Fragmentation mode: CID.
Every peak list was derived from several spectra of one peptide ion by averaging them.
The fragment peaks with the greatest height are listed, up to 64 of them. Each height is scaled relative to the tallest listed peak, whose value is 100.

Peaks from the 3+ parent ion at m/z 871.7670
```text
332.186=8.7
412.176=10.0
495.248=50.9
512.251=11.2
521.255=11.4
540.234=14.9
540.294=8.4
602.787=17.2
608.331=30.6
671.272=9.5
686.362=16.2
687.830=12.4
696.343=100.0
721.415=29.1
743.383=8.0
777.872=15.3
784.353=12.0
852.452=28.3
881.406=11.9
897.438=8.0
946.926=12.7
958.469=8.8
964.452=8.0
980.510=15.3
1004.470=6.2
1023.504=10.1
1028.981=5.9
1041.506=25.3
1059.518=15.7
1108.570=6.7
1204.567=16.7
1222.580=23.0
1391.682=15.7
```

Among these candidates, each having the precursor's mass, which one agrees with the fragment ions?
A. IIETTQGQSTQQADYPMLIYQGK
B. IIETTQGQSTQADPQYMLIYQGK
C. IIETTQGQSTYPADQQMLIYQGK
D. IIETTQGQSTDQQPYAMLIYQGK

C, that is, IIETTQGQSTYPADQQMLIYQGK. The counts of b and y ions that match are 11 for A, 11 for B, 16 for C and 11 for D.

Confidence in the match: confident, 99%
Annotation: 332.19 y3, 412.18 internal PADQ, 495.25 y4, 540.23 internal PADQQ, 540.29 b5-H2O, 608.33 y5, 671.27 internal PADQQM, 686.36 b6, 687.83 y12-NH3(2+), 696.34 y12(2+), 721.42 y6, 743.38 b7, 777.87 y13(2+), 852.45 y7, 958.47 b9, 964.45 y17(2+), 980.51 y8, 1041.51 b10-H2O, 1059.52 b10, 1108.57 y9, 1204.57 b11-H2O, 1222.58 b11, 1391.68 y12